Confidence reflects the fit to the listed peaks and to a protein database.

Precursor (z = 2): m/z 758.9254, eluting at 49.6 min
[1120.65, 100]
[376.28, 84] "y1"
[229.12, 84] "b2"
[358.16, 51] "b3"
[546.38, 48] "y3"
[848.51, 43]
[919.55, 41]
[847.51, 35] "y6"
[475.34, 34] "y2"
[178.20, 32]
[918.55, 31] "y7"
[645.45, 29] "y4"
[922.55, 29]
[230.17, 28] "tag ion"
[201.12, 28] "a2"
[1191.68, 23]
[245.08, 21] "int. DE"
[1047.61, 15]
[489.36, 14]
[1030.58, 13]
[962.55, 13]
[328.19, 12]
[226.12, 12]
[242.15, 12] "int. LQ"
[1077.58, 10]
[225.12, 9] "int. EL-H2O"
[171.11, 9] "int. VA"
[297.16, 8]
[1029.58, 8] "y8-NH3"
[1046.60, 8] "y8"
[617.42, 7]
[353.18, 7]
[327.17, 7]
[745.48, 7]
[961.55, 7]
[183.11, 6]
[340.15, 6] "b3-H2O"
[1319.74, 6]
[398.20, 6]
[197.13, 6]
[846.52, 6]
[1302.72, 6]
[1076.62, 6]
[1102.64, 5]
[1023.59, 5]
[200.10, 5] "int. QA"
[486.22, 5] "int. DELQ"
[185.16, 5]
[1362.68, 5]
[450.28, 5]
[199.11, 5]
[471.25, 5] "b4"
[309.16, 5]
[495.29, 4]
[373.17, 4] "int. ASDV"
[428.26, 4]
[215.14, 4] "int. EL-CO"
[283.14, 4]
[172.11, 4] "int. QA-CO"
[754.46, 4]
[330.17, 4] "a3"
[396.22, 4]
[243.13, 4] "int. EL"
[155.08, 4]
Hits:
1. LDELQASDVAVK[TMT6plex] (almost certain)
PTMs: a TMT 6/10/11-plex tag on K12
Chemical formula: C63[13C]4H114N15[15N]O23
Calculated mass: 1515.8347 Da
Precursor mass error: +1.0 ppm
Matched intensity: 53%
Bonds covered: 9 of 11
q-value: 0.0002
Protein: Nucleoprotein TPR (Tpr, F6ZDS4)
Position in protein: 240-251
Protein's organism: Mus musculus
Observed mass: 1515.836 Da

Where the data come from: This one is from Mus musculus. Recorded for this sample: run type: fraction series; material: liver; genotype: Hlcs floxed; time: 24 h fasted; tmt mix: eGFP-injected control and iCre-injected Hlcs liver knockout; fraction: 11. Enzyme used for proteolysis: trypsin. Recorded with HCD fragmentation (instrument: Orbitrap Fusion Lumos).